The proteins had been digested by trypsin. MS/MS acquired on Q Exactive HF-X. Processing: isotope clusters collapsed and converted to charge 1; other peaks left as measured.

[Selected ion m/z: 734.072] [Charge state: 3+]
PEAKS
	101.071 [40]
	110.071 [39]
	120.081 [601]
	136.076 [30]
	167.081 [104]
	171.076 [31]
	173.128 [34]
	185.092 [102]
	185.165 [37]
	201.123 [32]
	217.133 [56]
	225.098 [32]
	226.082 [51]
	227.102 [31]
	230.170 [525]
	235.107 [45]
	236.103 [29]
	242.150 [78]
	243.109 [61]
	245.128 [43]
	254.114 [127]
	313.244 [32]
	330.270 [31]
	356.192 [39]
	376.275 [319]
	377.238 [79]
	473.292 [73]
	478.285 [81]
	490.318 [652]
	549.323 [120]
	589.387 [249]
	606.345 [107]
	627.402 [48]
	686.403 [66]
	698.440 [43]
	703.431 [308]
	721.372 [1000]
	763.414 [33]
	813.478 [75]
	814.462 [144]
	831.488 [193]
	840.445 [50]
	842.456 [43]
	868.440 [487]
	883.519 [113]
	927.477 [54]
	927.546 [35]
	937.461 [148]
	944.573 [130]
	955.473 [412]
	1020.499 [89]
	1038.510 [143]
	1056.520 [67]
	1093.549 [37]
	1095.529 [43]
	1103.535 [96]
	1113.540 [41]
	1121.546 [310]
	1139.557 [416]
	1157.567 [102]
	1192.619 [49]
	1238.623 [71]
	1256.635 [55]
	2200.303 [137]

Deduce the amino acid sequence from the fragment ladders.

The precursor sits at m/z 734.072 with charge 3+, so the neutral mass is 2199.194 Da.

y ladder, starting at 19.018 for water plus a proton, read from the C-terminus:
y1 376.275: +357.257 = K(+229.16)
y2 490.318: +114.043 = N
y3 589.387: +99.069 = V
y4 703.431: +114.044 = N
y5 831.488: +128.057 = Q
y6 944.573: +113.085 = L/I
The whole peptide (MH+) lies 1255.63 above the last y ion, matching a stretch that the mass alone does not identify

b fragments, read from the N-terminus, starting with one proton (1.007):
b1 377.238: +376.231 = F with the terminal +229.16
b2 478.285: +101.047 = T
b3 549.323: +71.038 = A
b4 606.345: +57.022 = G
b5 721.372: +115.027 = D
b6 868.440: +147.068 = F
b7 955.473: +87.033 = S
b8 1056.520: +101.047 = T
b9 1157.567: +101.047 = T
b10 1256.635: +99.068 = V

(tmt)-FTAGDFSTTVIQNVNK(tmt) matches; calculated mass 2199.194 Da. Note that the steps do not separate L from I.

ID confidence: firm
Assignments:
101.071: Q immonium
120.081: F immonium
173.128: int TV-CO
201.123: int TV
230.170: intact tag
235.107: int FS
242.150: int IQ
243.109: int QN
356.192: int IQN
376.275: y1
377.238: b1
473.292: y2-NH3
478.285: b2
490.318: y2
549.323: b3
589.387: y3
606.345: b4
686.403: y4-NH3
703.431: y4
721.372: b5
814.462: y5-NH3
831.488: y5
840.445: a6
868.440: b6
927.477: a7
927.546: y6-NH3
937.461: b7-H2O
944.573: y6
955.473: b7
1038.510: b8-H2O
1056.520: b8
1139.557: b9-H2O
1157.567: b9
1238.623: b10-H2O
1256.635: b10